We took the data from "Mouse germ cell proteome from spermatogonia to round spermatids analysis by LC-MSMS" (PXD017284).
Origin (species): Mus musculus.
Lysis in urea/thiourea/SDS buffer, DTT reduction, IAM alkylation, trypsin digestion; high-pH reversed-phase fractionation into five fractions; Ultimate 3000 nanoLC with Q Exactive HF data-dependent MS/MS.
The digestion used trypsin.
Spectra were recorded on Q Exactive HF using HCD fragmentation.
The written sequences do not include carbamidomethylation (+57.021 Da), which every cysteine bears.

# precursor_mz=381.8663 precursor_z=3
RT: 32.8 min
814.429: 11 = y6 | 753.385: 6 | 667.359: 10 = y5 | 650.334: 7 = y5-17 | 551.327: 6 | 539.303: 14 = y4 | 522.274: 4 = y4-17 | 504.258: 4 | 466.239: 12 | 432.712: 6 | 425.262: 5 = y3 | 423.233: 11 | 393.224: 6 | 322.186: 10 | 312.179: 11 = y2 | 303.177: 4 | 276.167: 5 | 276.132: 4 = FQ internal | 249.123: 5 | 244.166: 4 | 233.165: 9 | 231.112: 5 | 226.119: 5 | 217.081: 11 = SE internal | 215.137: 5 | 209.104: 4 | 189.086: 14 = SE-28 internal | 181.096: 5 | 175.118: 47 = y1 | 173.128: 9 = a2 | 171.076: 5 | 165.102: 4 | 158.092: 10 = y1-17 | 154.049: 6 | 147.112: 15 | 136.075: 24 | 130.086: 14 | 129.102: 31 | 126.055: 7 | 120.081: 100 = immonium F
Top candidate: LSEFQNLHR 0.99
Modified residues: none; Chemical formula: C50H78N16O15; Calculated mass: 1142.5833 Da; Precursor error: -5.4 ppm; Protein match: Sorting nexin-25 (Snx25, Q3ZT31); Residues: 553-561; Residues whose order the peaks leave open: L1-E3